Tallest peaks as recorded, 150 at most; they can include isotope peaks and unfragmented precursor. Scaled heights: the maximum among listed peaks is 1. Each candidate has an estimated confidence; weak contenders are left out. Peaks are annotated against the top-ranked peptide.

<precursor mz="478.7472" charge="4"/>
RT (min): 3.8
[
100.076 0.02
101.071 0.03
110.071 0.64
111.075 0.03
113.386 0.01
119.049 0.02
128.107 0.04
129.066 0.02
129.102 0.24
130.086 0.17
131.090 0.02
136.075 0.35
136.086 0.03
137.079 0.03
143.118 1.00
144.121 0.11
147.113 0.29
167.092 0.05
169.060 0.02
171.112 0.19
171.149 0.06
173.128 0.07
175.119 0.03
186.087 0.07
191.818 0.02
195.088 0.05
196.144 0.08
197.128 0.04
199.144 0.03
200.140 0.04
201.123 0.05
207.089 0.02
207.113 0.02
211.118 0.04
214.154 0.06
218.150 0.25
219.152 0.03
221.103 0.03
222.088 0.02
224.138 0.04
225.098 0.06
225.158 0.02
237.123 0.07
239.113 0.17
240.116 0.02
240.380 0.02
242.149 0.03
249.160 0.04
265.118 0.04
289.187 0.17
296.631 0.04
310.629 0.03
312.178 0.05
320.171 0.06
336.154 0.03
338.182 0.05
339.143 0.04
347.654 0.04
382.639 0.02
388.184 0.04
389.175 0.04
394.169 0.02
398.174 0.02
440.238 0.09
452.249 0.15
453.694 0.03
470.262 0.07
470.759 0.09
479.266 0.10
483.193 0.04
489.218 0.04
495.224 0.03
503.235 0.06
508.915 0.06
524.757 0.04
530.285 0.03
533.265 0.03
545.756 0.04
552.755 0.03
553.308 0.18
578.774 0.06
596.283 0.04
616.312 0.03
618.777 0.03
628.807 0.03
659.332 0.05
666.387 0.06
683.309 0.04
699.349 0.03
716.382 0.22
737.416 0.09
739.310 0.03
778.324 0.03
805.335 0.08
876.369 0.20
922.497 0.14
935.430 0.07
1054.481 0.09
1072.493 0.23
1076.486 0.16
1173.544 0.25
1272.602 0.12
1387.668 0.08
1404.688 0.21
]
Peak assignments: [(147.113, "y1 +K"), (218.150, "y2 +A"), (289.187, "y3 +A"), (452.249, "y4 +Y"), (666.387, "y6 +LT"), (737.416, "y7 +A"), (922.497, "y9 +GQ"), (530.285, "y10²⁺ +H"), (659.332, "y13²⁺ +SGN"), (1404.688, "y14 +S"), (171.112, "b2 +AV"), (129.102, "y1-H2O"), (130.086, "y1-NH3"), (200.140, "y2-H2O"), (201.123, "y2-NH3"), (1387.668, "y14-NH3"), (143.118, "a2"), (167.092, "HG-CO internal"), (171.149, "VV-CO internal"), (186.087, "GQ internal"), (195.088, "HG internal"), (199.144, "VV internal"), (207.089, "HS-H2O internal"), (211.118, "TH-CO internal"), (221.103, "TH-H2O internal"), (225.098, "HS internal"), (237.123, "TY-CO internal"), (239.113, "TH internal"), (265.118, "TY internal"), (320.171, "VTH-H2O internal"), (336.154, "TYA internal"), (338.182, "VTH internal"), (101.071, "immonium Q"), (110.071, "immonium H"), (136.075, "immonium Y"), (111.075, "immonium H+i"), (131.090, "y1-NH3+i"), (137.079, "immonium Y+i"), (144.121, "a2+i"), (219.152, "y2+i"), (240.116, "TH internal+i")]
Suggested sequence: AVVTHSSGNHGQALTYAAK, probability 99%
Chemical formula: C82H130N26O27
Calculated monoisotopic mass: 1910.9599 Da
Error: -0.1 ppm
Matched intensity: 59%
Neutral mass: 1910.960 Da

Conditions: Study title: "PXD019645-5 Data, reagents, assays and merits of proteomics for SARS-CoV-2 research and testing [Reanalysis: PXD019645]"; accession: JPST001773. Deep-scale proteomes of cell line models used in SARS-CoV-2 research (Calu-3, Caco-2, ACE2-transfected A549, Vero E6) and proteome changes upon viral infection of Vero E6 cells, reanalysed here. Digested with trypsin. Which instrument? Orbitrap Fusion Lumos.